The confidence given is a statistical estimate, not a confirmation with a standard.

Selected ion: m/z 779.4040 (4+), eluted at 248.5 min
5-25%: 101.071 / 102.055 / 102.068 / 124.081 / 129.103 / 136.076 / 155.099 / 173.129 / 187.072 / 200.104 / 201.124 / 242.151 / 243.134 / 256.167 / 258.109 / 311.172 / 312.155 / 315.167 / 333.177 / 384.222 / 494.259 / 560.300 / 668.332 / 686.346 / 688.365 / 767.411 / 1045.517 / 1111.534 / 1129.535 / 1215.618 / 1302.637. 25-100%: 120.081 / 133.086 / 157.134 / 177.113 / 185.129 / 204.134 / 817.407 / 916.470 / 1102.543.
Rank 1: AIAQSQSVQESLESLLQSIGEVEQNLEGK (confidence 99%)
PTMs: none | Chemical formula: C131H220N36O51 | Monoisotopic mass: 3113.5728 Da | Matched intensity: 71% | Organism: Homo sapiens | Residues the ladder does not order: A1-I2, S5-S7, V8-S11, L12-Q17, N25-L26, G28-K29
What each peak is:
- imm. Q, 101.07
- imm. E, 102.06
- y1-H2O+, 129.10
- a2+, 157.13
- internal SL-CO, 173.13
- b2+, 185.13
- internal GE, 187.07
- internal AQ, 200.10
- internal SL, 201.12
- y2+, 204.13
- internal LQ, 242.15
- internal LE, 243.13
- b3+, 256.17
- internal QE, 258.11
- y3-H2O+, 315.17
- y3+, 333.18
- b4+, 384.22
- y5+, 560.30
- b7-H2O+, 668.33
- b7+, 686.35
- y6+, 688.37
- b8-H2O+, 767.41
- y7+, 817.41
- y8+, 916.47
- y9+, 1045.52
- y10+, 1102.54
- b11-H2O+, 1111.53
- b11+, 1129.54
- y11+, 1215.62
- y12+, 1302.64

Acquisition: Species: Homo sapiens. Sample conditions: material: cell line; strain: OVCA433. Digested with trypsin. These are HCD spectra.